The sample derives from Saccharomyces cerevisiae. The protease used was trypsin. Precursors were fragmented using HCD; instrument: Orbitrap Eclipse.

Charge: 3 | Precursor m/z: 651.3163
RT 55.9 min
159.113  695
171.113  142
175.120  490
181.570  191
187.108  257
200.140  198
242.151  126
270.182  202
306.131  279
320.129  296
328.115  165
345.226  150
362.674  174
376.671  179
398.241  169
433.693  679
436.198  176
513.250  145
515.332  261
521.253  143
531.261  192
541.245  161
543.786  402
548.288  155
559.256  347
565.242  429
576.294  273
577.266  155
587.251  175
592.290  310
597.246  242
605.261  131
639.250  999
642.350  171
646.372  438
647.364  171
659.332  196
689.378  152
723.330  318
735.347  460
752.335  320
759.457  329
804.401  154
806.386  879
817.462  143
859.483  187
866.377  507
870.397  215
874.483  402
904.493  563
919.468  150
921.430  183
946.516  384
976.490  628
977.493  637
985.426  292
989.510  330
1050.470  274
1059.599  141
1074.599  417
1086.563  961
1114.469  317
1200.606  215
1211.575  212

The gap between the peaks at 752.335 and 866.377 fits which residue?
The interval measures 114.042 and matches asparagine (N), residue mass 114.043.

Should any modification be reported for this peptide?
Yes, report acetylation on K13.

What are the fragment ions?
y1 +R at 175.120; y3 +AV at 345.226; y4 +K[Acetyl] at 515.332; y5 +M at 646.372; y6 +L at 759.457; y7 +D at 874.483; y8 +D at 989.510; y9 +P at 1086.563; y9²⁺ at 543.786; y10 +N at 1200.606; b5 at 639.250; b5²⁺ at 320.129; b6 +I at 752.335; b6²⁺ at 376.671; b7 +N at 866.377; b7²⁺ at 433.693; b10²⁺ +PDD at 597.246; y10-NH3²⁺ at 592.290; internal PDD at 328.115

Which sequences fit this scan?
DDRDHINPDDLMK[Acetyl]AVR (99%)

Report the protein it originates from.
26S proteasome subunit RPT4 (RPT4, P53549), residues 405 to 420.

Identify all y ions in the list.
y1, y3, y4, y5, y6, y7, y8, y9 and y10.

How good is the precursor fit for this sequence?
Error +2.7 ppm vs. calculated m/z 651.3145.

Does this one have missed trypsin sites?
The count is 1, after R3.